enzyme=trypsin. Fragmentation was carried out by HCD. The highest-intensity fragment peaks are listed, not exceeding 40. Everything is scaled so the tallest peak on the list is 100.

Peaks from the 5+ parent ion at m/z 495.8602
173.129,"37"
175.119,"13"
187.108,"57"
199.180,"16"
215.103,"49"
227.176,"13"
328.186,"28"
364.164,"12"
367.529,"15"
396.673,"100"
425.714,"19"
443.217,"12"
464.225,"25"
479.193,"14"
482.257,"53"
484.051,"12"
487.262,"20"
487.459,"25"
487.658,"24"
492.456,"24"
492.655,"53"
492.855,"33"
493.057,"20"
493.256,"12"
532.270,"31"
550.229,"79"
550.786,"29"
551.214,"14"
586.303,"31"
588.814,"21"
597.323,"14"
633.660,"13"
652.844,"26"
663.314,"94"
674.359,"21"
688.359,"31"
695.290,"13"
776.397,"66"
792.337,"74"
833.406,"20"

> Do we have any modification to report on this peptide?
Yes, the peptide has carbamylation on the N-terminus.

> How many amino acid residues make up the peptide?
Residues: 19.

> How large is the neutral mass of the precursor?
By the relation M = (m/z − 1.00728) × 5, M is 2474.265 Da.

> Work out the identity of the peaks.
y1 +R 175.119; y3 +HM 443.217; y6^2 +NHR 425.714; y7^2 +I 482.257; y8^2 +H 550.786; y8^3 367.529; y9^2 +A 586.303; y15^3 633.660; b3 +[Carbamyl]-RTY 464.225; b8^2 532.270; b9^2 +L 588.814; b10^2 +Q 652.844; b11^2 +A 688.359; y6-NH3 833.406; precursor-NH3^5 492.456; precursor-NH3^5 iso1 492.655; precursor-NH3^5 iso2 492.855; precursor-NH3^5 iso3 493.057

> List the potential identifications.
[Carbamyl]-RTYLSQRDLQAHINHRHMR (almost certain, 99%)

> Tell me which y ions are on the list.
y1, y3, y6, y7, y8, y9 and y15.

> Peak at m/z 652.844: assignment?
Peak at m/z 652.844, assigned b10^2: the first 10 residues (RTYLSQRDLQ), charge 2+.

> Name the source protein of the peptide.
E3 ubiquitin-protein ligase Hakai (CBLL1, Q75N03), residues 174 to 192.